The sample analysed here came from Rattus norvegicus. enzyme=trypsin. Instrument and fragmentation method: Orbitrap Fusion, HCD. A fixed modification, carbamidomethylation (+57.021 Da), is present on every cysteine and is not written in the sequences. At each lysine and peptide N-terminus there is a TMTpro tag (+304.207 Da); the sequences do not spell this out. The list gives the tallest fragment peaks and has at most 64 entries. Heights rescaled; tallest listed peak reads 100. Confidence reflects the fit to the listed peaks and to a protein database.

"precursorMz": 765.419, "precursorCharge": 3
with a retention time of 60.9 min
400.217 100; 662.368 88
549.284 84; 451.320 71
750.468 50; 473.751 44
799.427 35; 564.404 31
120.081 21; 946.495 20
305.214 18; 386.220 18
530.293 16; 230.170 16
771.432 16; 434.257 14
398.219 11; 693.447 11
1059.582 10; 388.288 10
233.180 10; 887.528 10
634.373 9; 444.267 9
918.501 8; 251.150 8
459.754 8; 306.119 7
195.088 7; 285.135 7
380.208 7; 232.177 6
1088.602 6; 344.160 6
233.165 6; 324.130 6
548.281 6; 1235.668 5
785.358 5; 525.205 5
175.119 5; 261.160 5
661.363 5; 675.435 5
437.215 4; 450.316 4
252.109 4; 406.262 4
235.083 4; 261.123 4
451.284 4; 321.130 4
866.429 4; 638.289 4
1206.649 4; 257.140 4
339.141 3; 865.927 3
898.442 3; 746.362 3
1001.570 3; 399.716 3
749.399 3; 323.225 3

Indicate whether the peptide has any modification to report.
No modifications to list.

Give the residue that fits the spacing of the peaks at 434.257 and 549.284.
Gap: 115.027 | Match: aspartate (D) | Residue mass: 115.027

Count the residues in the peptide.
14 amino acid residues.

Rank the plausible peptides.
EDLHFLFSNHGEIK, probability 99%

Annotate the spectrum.
120.081: Imm-F, 195.088: HG internal, 233.165: FL-CO internal, 251.150: LH internal, 252.109: NH internal, 257.140: HF-CO internal, 261.160: FL internal, 285.135: HF internal, 305.214: intact tag, 306.119: HGE-H2O internal, 321.130: SNH-H2O internal, 324.130: HGE internal, 339.141: SNH internal, 398.219: LHF internal, 400.217: b4++, 406.262: a1, 434.257: b1, 437.215: HGEI internal, 444.267: y5++, 451.320: y1, 473.751: b5++, 530.293: b6++, 549.284: b2, 564.404: y2, 634.373: a3, 662.368: b3, 675.435: y3-H2O, 693.447: y3, 750.468: y4, 771.432: a4, 799.427: b4, 865.927: b12++, 866.429: b12++ iso1, 887.528: y5, 918.501: a5, 946.495: b5, 1001.570: y6, 1059.582: b6, 1088.602: y7, 1206.649: b7, 1235.668: y8

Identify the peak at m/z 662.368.
What appears at m/z 662.368 is b3, namely the first 3 residues (EDL), charge 1+.

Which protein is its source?
Small RNA binding exonuclease protection factor La like 1 (Ssbl1, D3ZLH9), residues 246 to 259.

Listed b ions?
b1, b2, b3, b4, b5, b6, b7 and b12.